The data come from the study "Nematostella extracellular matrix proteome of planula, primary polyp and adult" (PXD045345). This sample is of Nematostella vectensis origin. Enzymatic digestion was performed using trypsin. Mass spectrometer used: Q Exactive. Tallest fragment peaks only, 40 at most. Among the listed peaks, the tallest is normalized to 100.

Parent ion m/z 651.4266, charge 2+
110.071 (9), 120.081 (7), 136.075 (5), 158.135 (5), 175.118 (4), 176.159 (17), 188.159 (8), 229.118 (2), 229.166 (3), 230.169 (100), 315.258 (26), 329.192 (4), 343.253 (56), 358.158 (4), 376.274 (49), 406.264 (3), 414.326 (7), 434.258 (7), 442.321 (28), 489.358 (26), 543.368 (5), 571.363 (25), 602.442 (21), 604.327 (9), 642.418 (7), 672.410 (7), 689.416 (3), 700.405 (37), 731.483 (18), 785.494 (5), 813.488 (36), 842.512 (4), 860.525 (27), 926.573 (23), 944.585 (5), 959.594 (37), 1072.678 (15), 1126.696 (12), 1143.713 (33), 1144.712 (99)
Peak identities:
230.169: intact tag
343.253: b1
376.274: y1
700.405: b4
959.594: y6
813.488: b5
442.321: b2
860.525: y5
489.358: y2
315.258: a1
571.363: b3
926.573: b6
602.442: y3
731.483: y4
672.410: a4
414.326: a2
642.418: parent-18^2
543.368: a3
785.494: a5
842.512: y5-18
358.158: int. VEE
229.118: int. VE
Best hit: [+229.1629]-LVEELIK[+229.1629] - low or [+229.1629]-LVEELLK[+229.1629] - very low or [+229.1629]-IVEEILK[+229.1629] - very low or [+229.1629]-IVEELIK[+229.1629] - very low
Leucine and isoleucine cannot be told apart here.
Observed mass: 1300.839 Da